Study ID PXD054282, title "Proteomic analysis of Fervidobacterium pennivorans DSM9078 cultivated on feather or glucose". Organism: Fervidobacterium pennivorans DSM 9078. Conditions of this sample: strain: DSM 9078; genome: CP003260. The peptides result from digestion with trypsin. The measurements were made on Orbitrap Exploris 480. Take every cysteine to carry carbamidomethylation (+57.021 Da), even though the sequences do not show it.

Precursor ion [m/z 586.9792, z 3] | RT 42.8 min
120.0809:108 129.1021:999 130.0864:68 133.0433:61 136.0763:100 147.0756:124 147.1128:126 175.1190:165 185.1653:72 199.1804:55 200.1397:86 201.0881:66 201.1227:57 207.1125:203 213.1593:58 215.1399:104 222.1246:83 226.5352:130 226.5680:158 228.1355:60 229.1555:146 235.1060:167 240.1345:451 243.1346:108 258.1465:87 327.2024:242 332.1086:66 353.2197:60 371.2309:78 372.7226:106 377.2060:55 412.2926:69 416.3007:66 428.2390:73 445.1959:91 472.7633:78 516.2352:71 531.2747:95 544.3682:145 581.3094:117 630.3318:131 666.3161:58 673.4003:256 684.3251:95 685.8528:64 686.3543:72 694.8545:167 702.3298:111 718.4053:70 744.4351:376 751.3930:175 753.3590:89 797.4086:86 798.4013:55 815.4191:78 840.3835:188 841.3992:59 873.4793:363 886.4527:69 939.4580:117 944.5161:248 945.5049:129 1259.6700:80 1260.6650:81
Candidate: EKIESDLAEAEQLRK [firm]
Formula: C74H127N21O28 | Calculated mass: 1757.9159 Da | Mass error: -0.1 ppm | Intensity explained: 63% | Backbone bonds with an ion: 10 of 14 | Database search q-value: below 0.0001 | Protein's organism: Fervidobacterium pennivorans
Fragment annotation: 129.1021 = y1-H2O, 130.0864 = y1-NH3, 147.1128 = y1, 200.1397 = y3-NH3++, 201.0881 = int(AE), 215.1399 = int(IE-CO), 240.1345 = b2-H2O, 243.1346 = int(IE), 258.1465 = b2, 332.1086 = int(ESD), 353.2197 = b3-H2O, 371.2309 = b3, 372.7226 = y6++, 416.3007 = y3, 428.2390 = y7-H2O++, 445.1959 = int(IESD), 472.7633 = y8++, 581.3094 = precursor-NH3+++, 630.3318 = y11++, 673.4003 = y5, 684.3251 = b6-H2O, 685.8528 = y12-H2O++, 686.3543 = y12-H2O++ 13C, 694.8545 = y12++, 702.3298 = b6, 744.4351 = y6, 751.3930 = y13++, 797.4086 = b7-H2O, 798.4013 = b7-NH3, 815.4191 = b7, 873.4793 = y7, 886.4527 = b8, 944.5161 = y8, 1259.6700 = y11, 1260.6650 = y11 13C